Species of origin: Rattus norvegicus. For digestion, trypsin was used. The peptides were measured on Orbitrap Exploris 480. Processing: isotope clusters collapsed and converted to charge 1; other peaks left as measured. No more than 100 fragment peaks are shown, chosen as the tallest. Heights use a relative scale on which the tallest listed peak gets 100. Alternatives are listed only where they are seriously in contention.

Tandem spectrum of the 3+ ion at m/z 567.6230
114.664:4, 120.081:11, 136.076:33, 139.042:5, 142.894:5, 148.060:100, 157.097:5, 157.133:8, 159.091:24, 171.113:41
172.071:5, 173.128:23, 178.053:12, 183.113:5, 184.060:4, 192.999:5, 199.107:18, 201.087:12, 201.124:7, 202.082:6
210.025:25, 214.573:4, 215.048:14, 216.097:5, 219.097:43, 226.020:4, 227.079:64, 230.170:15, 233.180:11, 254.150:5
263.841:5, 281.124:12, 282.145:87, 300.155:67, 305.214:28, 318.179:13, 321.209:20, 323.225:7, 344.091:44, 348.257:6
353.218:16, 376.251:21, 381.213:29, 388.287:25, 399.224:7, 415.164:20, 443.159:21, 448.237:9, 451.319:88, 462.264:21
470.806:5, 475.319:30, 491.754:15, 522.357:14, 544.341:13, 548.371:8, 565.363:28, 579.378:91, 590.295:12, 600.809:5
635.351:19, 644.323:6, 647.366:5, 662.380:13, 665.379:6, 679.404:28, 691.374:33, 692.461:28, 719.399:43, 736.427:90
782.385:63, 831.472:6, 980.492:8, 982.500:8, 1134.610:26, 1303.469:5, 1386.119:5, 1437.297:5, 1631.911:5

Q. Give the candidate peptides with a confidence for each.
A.
* (+304.21)-AVC(+57.02)M(+15.99)LSNTTAIAE [almost certain, 99%]

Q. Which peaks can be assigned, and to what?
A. 148.060 y1, 782.385 b4, 219.097 y2, 475.319 b2, 305.214 tag ion, 376.251 b1, 635.351 b3, 201.087 y2-18, 982.500 b6, 831.472 b5-64, 348.257 a1

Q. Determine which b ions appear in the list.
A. b1, b2, b3, b4 and b6.

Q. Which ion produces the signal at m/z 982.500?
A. The peak at m/z 982.500 is the ion b6, which here means the first 6 residues (AVCMLS), charge 1+.

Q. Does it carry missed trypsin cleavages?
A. None were missed.

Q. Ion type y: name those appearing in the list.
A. y1 and y2.